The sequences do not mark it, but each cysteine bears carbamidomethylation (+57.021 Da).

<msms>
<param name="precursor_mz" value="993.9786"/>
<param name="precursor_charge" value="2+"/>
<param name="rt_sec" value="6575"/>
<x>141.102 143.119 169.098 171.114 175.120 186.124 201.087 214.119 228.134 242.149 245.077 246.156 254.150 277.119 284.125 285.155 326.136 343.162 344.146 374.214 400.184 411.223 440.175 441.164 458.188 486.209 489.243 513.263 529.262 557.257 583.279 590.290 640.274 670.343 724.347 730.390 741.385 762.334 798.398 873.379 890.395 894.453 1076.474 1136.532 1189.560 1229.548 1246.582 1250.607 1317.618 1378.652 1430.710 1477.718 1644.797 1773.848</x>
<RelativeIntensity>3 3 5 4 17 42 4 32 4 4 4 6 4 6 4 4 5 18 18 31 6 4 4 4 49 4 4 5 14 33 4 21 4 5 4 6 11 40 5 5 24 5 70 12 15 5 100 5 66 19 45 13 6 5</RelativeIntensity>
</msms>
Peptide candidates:
#1 NVEDVLAGLWQGDTDQAR [firm]
Elemental formula: C84H131N25O31; Theoretical neutral mass: 1985.9443 Da; Intensity explained: 86%; Protein match: UvrABC system protein B (uvrB, A1B1L9); Protein positions: 627-644; Protein's organism: Paracoccus denitrificans; Order not shown by the fragments: N1-V2, G12-D13
Fragment ions: 143.119 [int. GL-CO]; 171.114 [int. GL]; 175.120 [y1]; 186.124 [a2]; 214.119 [b2]; 242.149 [int. LAG]; 245.077 [int. ED]; 246.156 [y2]; 326.136 [b3-NH3]; 343.162 [b3]; 344.146 [int. VED]; 374.214 [y3]; 440.175 [b4-H2O]; 441.164 [b4-NH3]; 458.188 [b4]; 489.243 [y4]; 529.262 [a5]; 557.257 [b5]; 590.290 [y5]; 670.343 [b6]; 724.347 [b7-NH3]; 741.385 [b7]; 762.334 [y7]; 798.398 [b8]; 873.379 [y8-NH3]; 890.395 [y8]; 894.453 [b9-NH3]; 1076.474 [y9]; 1189.560 [y10]; 1229.548 [y11-NH3]; 1246.582 [y11]; 1317.618 [y12]; 1430.710 [y13]; 1644.797 [y15]; 1773.848 [y16]

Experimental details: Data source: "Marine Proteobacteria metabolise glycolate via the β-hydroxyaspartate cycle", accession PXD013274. organism=Paracoccus denitrificans PD1222. Conditions of this sample: strain: PD1222; material: cells; time: mid-exponential phase; extract: SDS lysate, tryptic peptides (SP3). Protease: trypsin. Instrument | Q Exactive.